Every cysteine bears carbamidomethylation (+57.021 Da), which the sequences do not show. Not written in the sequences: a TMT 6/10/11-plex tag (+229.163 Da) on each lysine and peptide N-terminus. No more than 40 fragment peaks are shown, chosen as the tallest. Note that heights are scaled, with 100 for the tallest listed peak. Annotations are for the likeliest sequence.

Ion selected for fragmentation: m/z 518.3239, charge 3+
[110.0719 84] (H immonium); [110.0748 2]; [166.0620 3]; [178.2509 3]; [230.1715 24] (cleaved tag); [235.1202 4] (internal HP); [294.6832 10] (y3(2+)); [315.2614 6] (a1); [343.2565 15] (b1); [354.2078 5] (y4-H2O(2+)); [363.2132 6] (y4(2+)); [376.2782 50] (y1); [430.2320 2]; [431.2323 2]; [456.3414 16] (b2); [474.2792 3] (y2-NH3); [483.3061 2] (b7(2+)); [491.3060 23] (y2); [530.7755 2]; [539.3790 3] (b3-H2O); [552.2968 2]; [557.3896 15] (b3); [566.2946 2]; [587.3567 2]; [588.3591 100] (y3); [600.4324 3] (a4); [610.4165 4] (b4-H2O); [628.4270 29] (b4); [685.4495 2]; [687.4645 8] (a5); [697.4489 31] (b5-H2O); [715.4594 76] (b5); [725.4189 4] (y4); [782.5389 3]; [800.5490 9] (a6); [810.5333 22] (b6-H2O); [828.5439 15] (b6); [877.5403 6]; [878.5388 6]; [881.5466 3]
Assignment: IITASIHPDK
Probability: 0.99
Modifications: only the fixed ones
Error: +7.0 ppm
Intensity explained: 93%
Cleavages seen: 9 of 9
Neutral mass: 1551.950 Da
Order not fixed by the main ion series: none

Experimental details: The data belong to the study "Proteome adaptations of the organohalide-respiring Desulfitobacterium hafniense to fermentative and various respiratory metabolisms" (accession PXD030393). Species: Desulfitobacterium hafniense DCB-2. Experimental condition: strain: DCB-2; material: cells; extract: OFF-Gel peptide fraction; fraction: 10. The enzyme used for digestion was trypsin. The mass spectrometer used was Orbitrap Fusion Lumos, with HCD as the fragmentation method.